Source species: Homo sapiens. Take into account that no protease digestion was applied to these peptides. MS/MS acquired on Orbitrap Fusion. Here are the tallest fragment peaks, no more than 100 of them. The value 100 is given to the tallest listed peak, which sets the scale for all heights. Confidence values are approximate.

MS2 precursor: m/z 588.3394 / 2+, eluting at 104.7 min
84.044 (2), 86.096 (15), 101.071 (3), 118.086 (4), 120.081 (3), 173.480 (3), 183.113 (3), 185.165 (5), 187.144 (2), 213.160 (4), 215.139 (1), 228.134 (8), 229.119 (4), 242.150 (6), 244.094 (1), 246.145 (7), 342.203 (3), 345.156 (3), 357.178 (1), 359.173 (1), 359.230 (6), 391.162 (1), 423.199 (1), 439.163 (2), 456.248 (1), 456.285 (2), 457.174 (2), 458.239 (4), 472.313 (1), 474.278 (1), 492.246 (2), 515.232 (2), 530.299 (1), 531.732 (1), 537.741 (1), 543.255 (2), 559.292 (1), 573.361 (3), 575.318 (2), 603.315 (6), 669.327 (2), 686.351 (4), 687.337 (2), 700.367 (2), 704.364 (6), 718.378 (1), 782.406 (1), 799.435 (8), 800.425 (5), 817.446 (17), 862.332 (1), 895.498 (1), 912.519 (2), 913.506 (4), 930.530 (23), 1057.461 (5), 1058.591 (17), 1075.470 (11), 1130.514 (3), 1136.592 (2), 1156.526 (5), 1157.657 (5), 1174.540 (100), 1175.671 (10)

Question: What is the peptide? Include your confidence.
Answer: VLENFTILQV, probability 99%

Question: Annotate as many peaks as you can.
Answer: imm. E-H2O (84.044), imm. L/I (86.096), imm. Q (101.071), y1 (118.086), imm. F (120.081), a2 (185.165), internal TI-CO (187.144), b2 (213.160), internal TI (215.139), y2-H2O (228.134), y2-NH3 (229.119), internal LQ (242.150), internal EN (244.094), y2 (246.145), b3 (342.203), internal LEN (357.178), y3 (359.230), internal ENF (391.162), b4 (456.248), internal TILQ (456.285), y4 (472.313), y5 (573.361), a5 (575.318), b5 (603.315), b6-H2O (686.351), b6-NH3 (687.337), b6 (704.364), b7-H2O (799.435), b7-NH3 (800.425), b7 (817.446), b8-H2O (912.519), b8-NH3 (913.506), b8 (930.530), b9 (1058.591), prec (1175.671)

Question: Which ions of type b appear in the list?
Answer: b2, b3, b4, b5, b6, b7, b8 and b9.